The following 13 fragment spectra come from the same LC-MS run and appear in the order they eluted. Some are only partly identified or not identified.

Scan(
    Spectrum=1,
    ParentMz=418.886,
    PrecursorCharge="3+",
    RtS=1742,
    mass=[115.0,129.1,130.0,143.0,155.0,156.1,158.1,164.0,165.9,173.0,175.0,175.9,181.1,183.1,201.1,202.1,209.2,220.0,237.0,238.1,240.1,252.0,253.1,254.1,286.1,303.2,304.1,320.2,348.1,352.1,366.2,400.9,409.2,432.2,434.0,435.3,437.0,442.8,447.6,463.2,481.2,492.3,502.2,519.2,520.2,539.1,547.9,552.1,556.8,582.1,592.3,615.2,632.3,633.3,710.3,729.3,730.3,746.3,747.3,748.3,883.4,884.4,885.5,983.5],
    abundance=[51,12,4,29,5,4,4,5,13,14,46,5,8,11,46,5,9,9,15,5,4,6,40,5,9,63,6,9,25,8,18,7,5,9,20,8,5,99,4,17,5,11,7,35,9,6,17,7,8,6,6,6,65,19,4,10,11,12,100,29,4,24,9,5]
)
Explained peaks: 175.0: y1 +R | 303.2: y2 +K | 432.2: y3 +E | 519.2: y4 +S | 632.3: y5 +L | 747.3: y6 +N(+0.98) | 884.4: y7 +H | 442.8: y7²⁺ | 983.5: y8 +V | 492.3: y8²⁺ | 556.8: y9²⁺ +E | 592.3: y10²⁺ +A | 143.0: b2 +AA | 158.1: y1-NH3 | 286.1: y2-NH3 | 502.2: y4-NH3 | 730.3: y6-NH3 | 547.9: y9-H2O²⁺ | 115.0: a2 | 520.2: y4 M+1 | 633.3: y5 M+1 | 748.3: y6 M+1 | 885.5: y7 M+1
Possible sequences:
1) AAEVHN(+0.98)LSEKR (prob. 0.95)

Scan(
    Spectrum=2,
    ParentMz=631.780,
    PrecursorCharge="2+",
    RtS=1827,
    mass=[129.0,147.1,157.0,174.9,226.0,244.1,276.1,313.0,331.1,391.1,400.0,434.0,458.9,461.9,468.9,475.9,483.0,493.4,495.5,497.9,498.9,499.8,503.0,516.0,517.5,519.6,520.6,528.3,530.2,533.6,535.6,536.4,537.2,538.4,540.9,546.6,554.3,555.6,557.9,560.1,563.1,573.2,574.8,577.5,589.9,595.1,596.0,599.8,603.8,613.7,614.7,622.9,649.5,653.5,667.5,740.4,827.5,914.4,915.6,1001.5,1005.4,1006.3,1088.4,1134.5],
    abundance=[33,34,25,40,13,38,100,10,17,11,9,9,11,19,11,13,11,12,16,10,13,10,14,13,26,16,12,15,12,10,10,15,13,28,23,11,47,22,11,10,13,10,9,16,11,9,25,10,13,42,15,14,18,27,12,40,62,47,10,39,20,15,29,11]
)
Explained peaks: 276.1: y2 +TR | 391.1: y3 +D | 554.3: y4 +Y | 740.4: y6 +SV | 827.5: y7 +S | 914.4: y8 +S | 1001.5: y9 +S | 157.0: b2-H2O | 244.1: b3-H2O | 331.1: b4-H2O | 147.1: a2 | 174.9: b2 or y1 | 1088.4: y10 or b11 | 622.9: precursor-H2O²⁺
Possible sequences:
1) SSSSSSSVYDTR (prob. 0.99)

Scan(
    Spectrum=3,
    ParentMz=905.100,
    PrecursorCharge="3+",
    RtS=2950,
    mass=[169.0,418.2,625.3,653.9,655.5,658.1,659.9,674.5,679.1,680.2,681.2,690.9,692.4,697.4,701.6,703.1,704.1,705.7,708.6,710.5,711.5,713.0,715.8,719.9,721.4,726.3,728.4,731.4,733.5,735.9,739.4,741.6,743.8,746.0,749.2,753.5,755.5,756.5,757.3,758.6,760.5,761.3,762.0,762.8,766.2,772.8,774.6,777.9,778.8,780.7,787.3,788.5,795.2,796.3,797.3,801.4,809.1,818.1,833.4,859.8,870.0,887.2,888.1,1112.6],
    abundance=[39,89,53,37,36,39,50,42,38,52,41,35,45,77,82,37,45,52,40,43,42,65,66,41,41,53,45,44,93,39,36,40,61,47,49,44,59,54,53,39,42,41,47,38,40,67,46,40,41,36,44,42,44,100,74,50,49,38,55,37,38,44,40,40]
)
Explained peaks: 796.3: y7 | 859.8: y17²⁺ | 801.4: b16²⁺
Possible sequences:
1) YSPATTTTTASLIGVHGSGDPHADNSR (prob. 0.60)
2) other (prob. 0.40)

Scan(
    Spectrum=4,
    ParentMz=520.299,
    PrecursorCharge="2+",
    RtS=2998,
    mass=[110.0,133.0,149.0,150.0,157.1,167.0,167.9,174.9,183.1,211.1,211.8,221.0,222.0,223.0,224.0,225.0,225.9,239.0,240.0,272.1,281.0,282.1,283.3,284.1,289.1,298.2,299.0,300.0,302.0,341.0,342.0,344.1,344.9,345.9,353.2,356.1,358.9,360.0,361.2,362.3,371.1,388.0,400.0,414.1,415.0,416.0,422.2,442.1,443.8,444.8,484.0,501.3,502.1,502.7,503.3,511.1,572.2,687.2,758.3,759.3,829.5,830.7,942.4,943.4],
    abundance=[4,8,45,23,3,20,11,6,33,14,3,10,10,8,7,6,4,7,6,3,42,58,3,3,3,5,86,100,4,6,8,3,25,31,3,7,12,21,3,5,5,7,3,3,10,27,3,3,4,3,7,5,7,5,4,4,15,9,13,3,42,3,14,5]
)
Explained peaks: 174.9: y1 +R | 289.1: y2 +N | 388.0: y3 +V | 501.3: y4 +L | 572.2: y5 +A | 687.2: y6 +D | 344.1: y6²⁺ | 758.3: y7 +A | 829.5: y8 +A | 415.0: y8²⁺ | 942.4: y9 +L | 211.1: b2 +PL | 282.1: b3 +A | 353.2: b4 +A | 157.1: y1-H2O | 183.1: a2 | 759.3: y7 M+1 | 943.4: y9 M+1
Possible sequences:
1) PLAADALVNR (prob. 0.99)

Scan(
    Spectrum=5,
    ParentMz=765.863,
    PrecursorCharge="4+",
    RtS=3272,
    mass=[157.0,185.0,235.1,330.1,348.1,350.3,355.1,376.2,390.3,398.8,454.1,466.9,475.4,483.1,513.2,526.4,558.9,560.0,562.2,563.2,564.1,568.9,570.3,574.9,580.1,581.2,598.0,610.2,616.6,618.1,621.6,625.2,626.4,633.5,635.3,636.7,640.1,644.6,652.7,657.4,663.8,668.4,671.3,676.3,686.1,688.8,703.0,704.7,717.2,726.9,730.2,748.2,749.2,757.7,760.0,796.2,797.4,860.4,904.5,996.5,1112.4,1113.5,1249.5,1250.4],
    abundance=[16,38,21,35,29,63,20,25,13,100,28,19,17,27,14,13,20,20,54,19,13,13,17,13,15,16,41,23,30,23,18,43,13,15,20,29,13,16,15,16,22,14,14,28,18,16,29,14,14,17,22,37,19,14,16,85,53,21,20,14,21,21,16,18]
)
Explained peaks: 376.2: y3 +NSR | 562.2: y5 +AD | 350.3: y6²⁺ +H | 796.2: y7 +P | 398.8: y7²⁺ | 1112.4: y11 | 1249.5: y12 +H | 760.0: y15²⁺ +IGV | 860.4: y17²⁺ +SL | 996.5: y20²⁺ +TTA | 185.0: b2 +PS | 348.1: b3 +Y | 1250.4: b25²⁺ | 330.1: b3-H2O | 580.1: b5-H2O | 748.2: b7-H2O | 157.0: a2 or y1-H2O | 563.2: y5 M+1 | 749.2: b7-H2O M+1 | 797.4: y7 M+1
Possible sequences:
1) PSYYSPATTTTTASLIGVHGSGDPHADNSR (prob. 0.90)

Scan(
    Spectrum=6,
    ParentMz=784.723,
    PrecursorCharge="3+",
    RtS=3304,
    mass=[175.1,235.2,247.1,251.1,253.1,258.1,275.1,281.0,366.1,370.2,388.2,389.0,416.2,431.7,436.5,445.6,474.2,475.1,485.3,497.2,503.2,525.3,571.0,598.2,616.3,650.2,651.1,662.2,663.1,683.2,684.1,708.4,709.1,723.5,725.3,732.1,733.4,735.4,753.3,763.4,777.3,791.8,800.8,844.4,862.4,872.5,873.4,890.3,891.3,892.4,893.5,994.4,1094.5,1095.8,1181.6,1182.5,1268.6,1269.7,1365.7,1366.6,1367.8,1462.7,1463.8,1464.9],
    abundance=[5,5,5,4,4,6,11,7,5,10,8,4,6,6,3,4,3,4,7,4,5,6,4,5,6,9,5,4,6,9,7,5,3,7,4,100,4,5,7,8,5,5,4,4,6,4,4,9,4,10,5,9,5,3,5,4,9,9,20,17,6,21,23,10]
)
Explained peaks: 175.1: y1 +R | 650.2: y5 | 763.4: y6 +I | 892.4: y7 +E | 1094.5: y9 +SD | 1181.6: y10 +S | 1268.6: y11 +S | 1365.7: y12 +P | 683.2: y12²⁺ | 1462.7: y13 +P | 732.1: y13²⁺ | 994.4: y17²⁺ | 366.1: b3 +IN(+0.98)H | 503.2: b4 +H | 616.3: b5 +L | 753.3: b6 +H | 890.3: b7 +H | 598.2: b5-H2O | 872.5: b7-H2O | 725.3: a6 | 862.4: a7 | 891.3: b7 M+1 | 893.5: y7 M+1 | 1182.5: y10 M+1 | 1269.7: y11 M+1 | 1366.6: y12 M+1 | 1463.8: y13 M+1
Possible sequences:
1) IN(+0.98)HHLHHPPSSSDEISQFLR (prob. 0.95)

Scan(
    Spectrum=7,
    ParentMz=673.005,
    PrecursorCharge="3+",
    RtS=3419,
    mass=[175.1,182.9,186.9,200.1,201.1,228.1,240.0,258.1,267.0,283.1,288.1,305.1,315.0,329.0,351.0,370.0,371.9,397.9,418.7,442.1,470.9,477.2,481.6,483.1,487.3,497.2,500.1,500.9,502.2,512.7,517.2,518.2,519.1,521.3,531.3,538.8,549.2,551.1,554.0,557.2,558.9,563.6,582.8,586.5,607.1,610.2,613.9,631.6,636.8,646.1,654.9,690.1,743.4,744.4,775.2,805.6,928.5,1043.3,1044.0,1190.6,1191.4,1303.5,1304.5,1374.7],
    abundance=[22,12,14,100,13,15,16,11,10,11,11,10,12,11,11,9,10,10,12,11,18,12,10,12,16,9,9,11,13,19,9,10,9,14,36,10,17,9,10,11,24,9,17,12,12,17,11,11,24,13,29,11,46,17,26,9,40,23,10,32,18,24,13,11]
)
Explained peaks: 175.1: y1 +R | 531.3: y4 +LKD | 743.4: y6 +PD | 928.5: y8 +GQ | 1190.6: y10 +FD | 1303.5: y11 +L | 1374.7: y12 +A | 228.1: b2 +NI | 497.2: b5-H2O | 200.1: a2 | 487.3: a5 | 744.4: y6 M+1 | 1191.4: y10 M+1 | 1304.5: y11 M+1
Possible sequences:
1) NITGEQALFDGQPDLKDR (prob. 0.99)

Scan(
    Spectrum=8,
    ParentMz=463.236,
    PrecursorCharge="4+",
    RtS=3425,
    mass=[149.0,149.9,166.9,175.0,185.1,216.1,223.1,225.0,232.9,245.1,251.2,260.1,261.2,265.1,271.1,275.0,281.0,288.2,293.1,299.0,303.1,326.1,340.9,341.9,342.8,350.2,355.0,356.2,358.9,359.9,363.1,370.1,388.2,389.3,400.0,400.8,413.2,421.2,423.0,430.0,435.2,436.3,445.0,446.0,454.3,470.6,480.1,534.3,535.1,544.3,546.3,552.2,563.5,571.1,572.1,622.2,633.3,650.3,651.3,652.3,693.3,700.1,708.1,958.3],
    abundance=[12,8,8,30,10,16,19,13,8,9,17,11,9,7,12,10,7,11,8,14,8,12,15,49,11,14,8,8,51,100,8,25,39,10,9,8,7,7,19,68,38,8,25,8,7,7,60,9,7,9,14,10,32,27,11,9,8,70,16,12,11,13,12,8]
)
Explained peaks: 175.0: y1 +R | 288.2: y2 +L | 435.2: y3 +F | 650.3: y5 +SQ | 251.2: b2 +LH | 388.2: b3 +H | 958.3: b9 | 480.1: b9²⁺ | 544.3: b10²⁺ +E | 430.0: b12³⁺ +IS | 271.1: y2-NH3 | 546.3: y4-NH3 | 633.3: y5-NH3 | 370.1: b3-H2O | 413.2: b8-H2O²⁺ | 470.6: b9-H2O²⁺ | 223.1: a2 | 389.3: b3 M+1 | 436.3: y3 M+1
Possible sequences:
1) LHHPPSSSDEISQFLR (prob. 0.99)

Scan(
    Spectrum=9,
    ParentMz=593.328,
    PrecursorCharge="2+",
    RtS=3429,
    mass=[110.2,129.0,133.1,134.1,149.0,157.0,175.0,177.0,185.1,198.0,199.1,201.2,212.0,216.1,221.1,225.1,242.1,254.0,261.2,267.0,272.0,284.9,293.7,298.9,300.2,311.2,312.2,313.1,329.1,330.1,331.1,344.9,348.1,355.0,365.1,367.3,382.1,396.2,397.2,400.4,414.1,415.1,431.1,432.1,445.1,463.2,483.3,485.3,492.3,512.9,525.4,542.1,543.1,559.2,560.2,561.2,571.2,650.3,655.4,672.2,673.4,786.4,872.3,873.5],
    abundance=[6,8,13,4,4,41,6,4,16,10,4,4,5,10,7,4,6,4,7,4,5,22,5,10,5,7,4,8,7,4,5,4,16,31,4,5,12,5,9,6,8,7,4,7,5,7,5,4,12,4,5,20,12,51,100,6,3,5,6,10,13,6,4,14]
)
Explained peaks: 261.2: y2 +NK | 348.1: y3 +S | 463.2: y4 +N(+0.98) | 560.2: y5 +P | 673.4: y6 +I | 786.4: y7 +L | 873.5: y8 +S | 185.1: b2 +AL | 313.1: b3 +Q | 129.0: y1-H2O | 331.1: y3-NH3 | 445.1: y4-H2O | 655.4: y6-H2O | 492.3: y9-H2O²⁺ | 382.1: b4-H2O | 157.0: a2 | 485.3: a5 | 561.2: y5 M+1
Possible sequences:
1) ALQSLIPN(+0.98)SNK (prob. 0.98)

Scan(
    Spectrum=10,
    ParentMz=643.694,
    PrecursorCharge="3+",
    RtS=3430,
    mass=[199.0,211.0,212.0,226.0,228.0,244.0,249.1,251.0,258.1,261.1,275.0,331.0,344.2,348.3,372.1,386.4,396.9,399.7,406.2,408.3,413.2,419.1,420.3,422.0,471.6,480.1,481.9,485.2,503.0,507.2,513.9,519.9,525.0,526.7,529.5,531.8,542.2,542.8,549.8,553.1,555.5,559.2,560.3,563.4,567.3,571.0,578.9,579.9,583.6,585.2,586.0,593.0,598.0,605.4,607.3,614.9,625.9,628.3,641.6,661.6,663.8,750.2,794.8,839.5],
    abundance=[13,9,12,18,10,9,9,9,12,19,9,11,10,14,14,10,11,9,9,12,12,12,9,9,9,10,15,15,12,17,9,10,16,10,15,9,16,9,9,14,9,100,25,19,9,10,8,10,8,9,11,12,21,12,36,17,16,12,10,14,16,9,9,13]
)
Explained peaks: 261.1: y2 +NK | 348.3: y3 +S | 559.2: y5 +PN | 593.0: y11²⁺ | 228.0: b2 +IN | 485.2: b4 +EK | 560.3: y5 M+1
Possible sequences:
1) INEKMKALQSLIPNSNK at M+1 (prob. 0.30)
2) other (prob. 0.70)

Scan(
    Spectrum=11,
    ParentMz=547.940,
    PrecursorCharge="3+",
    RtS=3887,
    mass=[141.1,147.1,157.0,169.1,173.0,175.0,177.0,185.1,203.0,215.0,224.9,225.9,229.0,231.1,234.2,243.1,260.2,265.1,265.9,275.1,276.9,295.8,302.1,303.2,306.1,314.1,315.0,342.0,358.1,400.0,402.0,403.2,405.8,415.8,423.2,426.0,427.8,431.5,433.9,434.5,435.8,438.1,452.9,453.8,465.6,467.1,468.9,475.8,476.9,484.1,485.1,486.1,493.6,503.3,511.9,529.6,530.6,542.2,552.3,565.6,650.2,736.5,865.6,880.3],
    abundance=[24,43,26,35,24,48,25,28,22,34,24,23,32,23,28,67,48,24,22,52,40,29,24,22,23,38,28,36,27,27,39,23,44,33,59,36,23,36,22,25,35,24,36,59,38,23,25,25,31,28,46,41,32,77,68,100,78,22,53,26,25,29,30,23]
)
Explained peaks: 147.1: y1 +K | 260.2: y2 +L | 423.2: y3 +Y | 552.3: y4 +E | 736.5: y6 +AI | 865.6: y7 +E | 402.0: b4 | 453.8: b8²⁺ | 542.2: precursor-H2O³⁺
Possible sequences:
1) DKASM(+15.99)LDEAIEYLK (prob. 0.99)

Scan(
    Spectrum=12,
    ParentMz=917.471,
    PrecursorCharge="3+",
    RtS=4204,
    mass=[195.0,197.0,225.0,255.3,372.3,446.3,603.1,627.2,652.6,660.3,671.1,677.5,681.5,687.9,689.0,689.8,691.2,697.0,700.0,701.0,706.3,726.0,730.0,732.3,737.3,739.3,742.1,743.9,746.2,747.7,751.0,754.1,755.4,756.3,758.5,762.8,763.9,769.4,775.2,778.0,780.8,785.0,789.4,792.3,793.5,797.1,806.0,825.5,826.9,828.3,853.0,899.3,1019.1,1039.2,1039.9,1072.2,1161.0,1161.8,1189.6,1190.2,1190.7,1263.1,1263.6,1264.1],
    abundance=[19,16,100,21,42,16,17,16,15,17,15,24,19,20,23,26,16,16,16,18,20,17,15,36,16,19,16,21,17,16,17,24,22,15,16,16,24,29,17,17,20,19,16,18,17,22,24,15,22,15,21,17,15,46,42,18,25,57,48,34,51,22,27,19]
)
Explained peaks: 737.3: y7 | 1039.2: y19²⁺ | 1161.0: y21²⁺ +PF | 1189.6: y22²⁺ +G | 793.5: y22³⁺ | 1263.1: y23²⁺ +F | 225.0: b2 +SH | 372.3: b3 +F | 755.4: b14²⁺ | 747.7: b21³⁺ | 826.9: y15²⁺ or b23³⁺
Possible sequences:
1) SHFGPFPLLTSPVEMSREGGLTHPR at M+1 (prob. 0.75)
2) other (prob. 0.25)

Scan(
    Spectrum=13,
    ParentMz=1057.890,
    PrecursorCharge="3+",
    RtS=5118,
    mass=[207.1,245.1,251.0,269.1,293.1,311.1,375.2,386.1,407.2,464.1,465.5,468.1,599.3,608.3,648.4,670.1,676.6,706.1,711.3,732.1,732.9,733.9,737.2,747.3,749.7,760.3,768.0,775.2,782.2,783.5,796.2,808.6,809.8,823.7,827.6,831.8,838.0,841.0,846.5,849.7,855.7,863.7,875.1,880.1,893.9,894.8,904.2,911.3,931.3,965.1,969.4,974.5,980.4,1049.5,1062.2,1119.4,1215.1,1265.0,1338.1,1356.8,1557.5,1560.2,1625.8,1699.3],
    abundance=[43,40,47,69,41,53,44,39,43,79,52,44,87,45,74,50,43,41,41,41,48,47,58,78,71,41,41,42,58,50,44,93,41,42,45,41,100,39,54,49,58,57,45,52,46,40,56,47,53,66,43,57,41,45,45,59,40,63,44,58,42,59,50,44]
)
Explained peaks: none
Possible sequences: unassigned

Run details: This one is from Arabidopsis thaliana. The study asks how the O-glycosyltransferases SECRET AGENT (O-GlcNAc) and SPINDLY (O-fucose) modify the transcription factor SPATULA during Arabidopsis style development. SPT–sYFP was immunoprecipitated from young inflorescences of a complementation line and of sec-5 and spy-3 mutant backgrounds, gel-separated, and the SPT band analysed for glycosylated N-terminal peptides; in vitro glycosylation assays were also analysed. Experimental condition: material: inflorescence. The peptides come from proteins digested with trypsin. Run on Orbitrap Fusion, fragmented with HCD. Fragments were measured at unit resolution, so match them within 0.5 m/z.